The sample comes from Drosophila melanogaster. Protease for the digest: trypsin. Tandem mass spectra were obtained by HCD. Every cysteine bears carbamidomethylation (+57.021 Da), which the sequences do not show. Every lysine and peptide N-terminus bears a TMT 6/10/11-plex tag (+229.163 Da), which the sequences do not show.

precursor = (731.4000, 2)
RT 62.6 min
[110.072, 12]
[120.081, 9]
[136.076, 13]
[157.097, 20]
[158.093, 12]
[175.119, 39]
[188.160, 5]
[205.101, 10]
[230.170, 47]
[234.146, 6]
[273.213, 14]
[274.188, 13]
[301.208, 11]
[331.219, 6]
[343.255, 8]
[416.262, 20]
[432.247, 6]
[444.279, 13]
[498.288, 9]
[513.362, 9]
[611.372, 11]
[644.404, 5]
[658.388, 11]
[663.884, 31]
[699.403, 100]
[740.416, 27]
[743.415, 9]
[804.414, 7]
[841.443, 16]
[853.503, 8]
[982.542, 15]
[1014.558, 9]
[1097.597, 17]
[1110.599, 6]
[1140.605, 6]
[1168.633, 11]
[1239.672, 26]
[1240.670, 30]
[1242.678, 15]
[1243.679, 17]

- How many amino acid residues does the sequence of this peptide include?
  It contains 10 residues.

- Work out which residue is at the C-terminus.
  Arginine (R)

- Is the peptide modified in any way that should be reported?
  Yes, the peptide has oxidation on M2.

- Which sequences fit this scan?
  AM[Oxidation]NLEIEQLR, very high

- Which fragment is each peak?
  699.40: precursor-CH4SO 2+, 230.17: tag ion, 175.12: y1, 740.42: b5-CH4SO, 416.26: y3, 1097.60: y9-CH4SO, 982.54: b7-CH4SO, 273.21: a1, 158.09: y1-NH3, 301.21: b1, 611.37: b4-CH4SO, 658.39: y5, 1014.56: y8, 498.29: b3-CH4SO, 853.50: b6-CH4SO, 804.41: b5, 1110.60: b8-CH4SO

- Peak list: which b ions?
  b1 and b5.

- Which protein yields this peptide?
  EG:22E5.5 protein (EG:22E5.5, Q7K7B5), residues 298 to 307 (other genes whose proteins hold it: 2).